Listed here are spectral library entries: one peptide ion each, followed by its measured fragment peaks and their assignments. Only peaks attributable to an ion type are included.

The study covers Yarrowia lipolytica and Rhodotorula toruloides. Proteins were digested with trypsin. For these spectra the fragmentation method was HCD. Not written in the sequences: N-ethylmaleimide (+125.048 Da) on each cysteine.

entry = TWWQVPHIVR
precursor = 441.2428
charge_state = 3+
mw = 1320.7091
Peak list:
621.3826;100 = y(5)
260.1390;56 = a(2)
315.1452;43 = internal WQ
720.4506;40 = y(6)
159.0913;35 = immonium W
509.2850;34 = y(8)-NH3^2
517.7980;23 = y(8)^2
288.1340;22 = b(2)
311.1949;17 = y(5)^2
848.5078;15 = y(7)
414.2138;10 = internal WQV
200.1386;8 = internal QV-CO
416.2443;8 = y(7)-NH3^2
831.4832;6 = y(7)-NH3
360.7299;6 = y(6)^2
524.3306;6 = y(4)
175.1187;6 = y(1)
387.2722;5 = y(3)
262.6684;5 = y(4)^2
274.1881;4 = y(2)
228.1343;4 = internal QV
235.1175;3 = internal PH
424.7587;3 = y(7)^2
270.1241;3 = b(2)-H2O
287.1495;3 = internal WQ-CO
345.1708;3 = internal WW-CO
407.5611;2 = y(9)^3
373.1637;2 = internal WW
Certainty: secure, 99%

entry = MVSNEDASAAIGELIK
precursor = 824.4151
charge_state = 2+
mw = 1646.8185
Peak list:
1087.5969;100 = y(11)
901.5310;96 = y(9)
203.1199;95 = a(2)
1417.7190;93 = y(14)
972.5616;63 = y(10)
559.3448;56 = y(5)
743.4659;51 = y(7)
231.1145;47 = b(2)
814.5020;39 = y(8)
1216.6338;37 = y(12)
815.4019;33 = precursor-H2O^2
147.1117;31 = y(1)
1400.6661;21 = y(14)-NH3
672.4247;20 = y(6)
318.1472;20 = b(3)
700.8497;20 = y(14)-NH3^2
Certainty: secure, 99%

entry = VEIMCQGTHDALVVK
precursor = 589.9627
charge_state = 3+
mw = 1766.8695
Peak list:
770.3851;100 = y(13)^2
713.8434;68 = y(12)^2
201.1221;52 = a(2)
229.1169;49 = b(2)
648.3228;43 = y(11)^2
834.9061;31 = y(14)^2
147.1117;20 = y(1)
324.1289;17 = internal HDA
939.5204;17 = y(9)
825.8991;13 = y(14)-H2O^2
246.1797;13 = y(2)
705.3201;12 = y(12)-NH3^2
129.1013;12 = y(1)-H2O
1295.6344;12 = y(11)
110.0704;9 = immonium H
525.7790;8 = y(10)-NH3^2
130.0852;6 = y(1)-NH3
437.2135;6 = internal HDAL
781.4586;6 = y(7)
342.2007;5 = b(3)
345.2494;5 = y(3)
761.3768;5 = y(13)-H2O^2
1067.5815;5 = y(10)
639.3166;5 = y(11)-H2O^2
704.8432;4 = y(12)-H2O^2
Certainty: secure, 99%